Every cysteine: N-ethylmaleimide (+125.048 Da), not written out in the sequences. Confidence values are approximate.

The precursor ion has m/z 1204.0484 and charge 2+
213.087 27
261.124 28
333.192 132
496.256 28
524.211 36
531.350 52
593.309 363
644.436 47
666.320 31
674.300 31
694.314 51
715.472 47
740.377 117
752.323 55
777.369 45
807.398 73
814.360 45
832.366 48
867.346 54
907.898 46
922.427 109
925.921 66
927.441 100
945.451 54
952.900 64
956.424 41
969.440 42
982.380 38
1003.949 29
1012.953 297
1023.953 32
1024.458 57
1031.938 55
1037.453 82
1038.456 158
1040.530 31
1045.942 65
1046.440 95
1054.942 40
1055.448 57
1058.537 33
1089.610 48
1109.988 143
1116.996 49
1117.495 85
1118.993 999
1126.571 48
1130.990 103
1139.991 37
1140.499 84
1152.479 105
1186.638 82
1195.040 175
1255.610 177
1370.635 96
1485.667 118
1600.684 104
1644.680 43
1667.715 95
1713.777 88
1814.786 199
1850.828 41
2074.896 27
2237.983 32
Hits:
- AVPDSSHLDDDERTEFPYWK (confidence 99%)
Formula: C107H151N27O37
Monoisotopic mass: 2406.0764 Da
Matched intensity: 70%
Backbone bonds with an ion: 15 of 19
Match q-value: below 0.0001
Species: Drosophila melanogaster
Precursor neutral mass: 2406.082 Da
Order taken from the database: A1-V2, P3-D4, R13-E15
Interpreted peaks: y(2) = 333.192, y(3) = 496.256, y(4) = 593.309, y(5) = 740.377, y(8) = 1126.571, y(9) = 1255.610, y(10) = 1370.635, y(11) = 1485.667, y(12) = 1600.684, y(13) = 1713.777, y(14) = 1850.828, y(14)++ = 925.921, y(15)++ = 969.440, y(16)++ = 1012.953, y(18)++ = 1118.993, b(7) = 694.314, b(8) = 807.398, b(9) = 922.427, b(10) = 1037.453, b(11) = 1152.479, b(15) = 1667.715, b(16) = 1814.786, b(16)++ = 907.898, b(17)++ = 956.424, b(18) = 2074.896, b(19)++ = 1130.990, y(16)-H2O++ = 1003.949, y(18)-H2O++ = 1109.988, a(7) = 666.320, prec-H2O++ = 1195.040, internal PD = 213.087, internal PY = 261.124, internal PDSSH = 524.211

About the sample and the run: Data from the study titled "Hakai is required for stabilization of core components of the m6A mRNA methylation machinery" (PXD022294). Biological source: Drosophila melanogaster. Sample details: strain: S2R+; material: cells; genotype: control knockdown (lacZ dsRNA). enzyme=trypsin. Fragment spectra were generated by HCD and measured on Q Exactive Plus.